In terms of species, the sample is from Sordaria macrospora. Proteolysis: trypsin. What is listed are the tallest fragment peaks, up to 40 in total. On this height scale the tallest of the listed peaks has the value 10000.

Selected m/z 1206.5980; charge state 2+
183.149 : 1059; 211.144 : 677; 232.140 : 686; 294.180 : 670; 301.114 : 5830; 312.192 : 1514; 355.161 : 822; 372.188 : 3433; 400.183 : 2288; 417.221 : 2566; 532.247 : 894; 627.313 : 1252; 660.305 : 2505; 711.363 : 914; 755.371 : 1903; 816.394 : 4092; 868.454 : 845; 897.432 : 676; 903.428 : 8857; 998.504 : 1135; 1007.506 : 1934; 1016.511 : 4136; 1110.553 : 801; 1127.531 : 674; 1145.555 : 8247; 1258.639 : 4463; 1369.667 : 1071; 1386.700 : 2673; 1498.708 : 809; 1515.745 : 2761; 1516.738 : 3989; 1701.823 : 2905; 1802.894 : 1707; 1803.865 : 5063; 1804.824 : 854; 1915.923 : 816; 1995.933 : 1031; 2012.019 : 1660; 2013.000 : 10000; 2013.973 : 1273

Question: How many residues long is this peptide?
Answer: The peptide has 22 residues.

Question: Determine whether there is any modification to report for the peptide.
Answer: None to report.

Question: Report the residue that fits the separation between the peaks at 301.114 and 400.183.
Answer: A gap of 99.069 fits valine (V), residue mass 99.068.

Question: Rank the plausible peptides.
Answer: ADNVPITWEQIEISGVQDNAGR, confident

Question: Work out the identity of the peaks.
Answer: 232.14 y2, 417.22 y4, 532.25 y5, 660.31 y6, 816.39 y8, 903.43 y9, 1016.51 y10, 1145.56 y11, 1258.64 y12, 1386.70 y13, 1515.75 y14, 1701.82 y15, 2013.00 y18, 301.11 b3, 400.18 b4, 711.36 b7, 998.50 y10-18, 1127.53 y11-18, 1369.67 y13-17, 1498.71 y14-17, 372.19 a4, 183.15 internal PI-28, 211.14 internal PI, 294.18 internal PIT-18, 312.19 internal PIT, 627.31 internal PITWE, 755.37 internal PITWEQ, 1516.74 y14 M+1

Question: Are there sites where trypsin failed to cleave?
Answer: No.

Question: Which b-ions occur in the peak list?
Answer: b3, b4 and b7.

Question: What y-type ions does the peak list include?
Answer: y2, y4, y5, y6, y8, y9, y10, y11, y12, y13, y14, y15 and y18.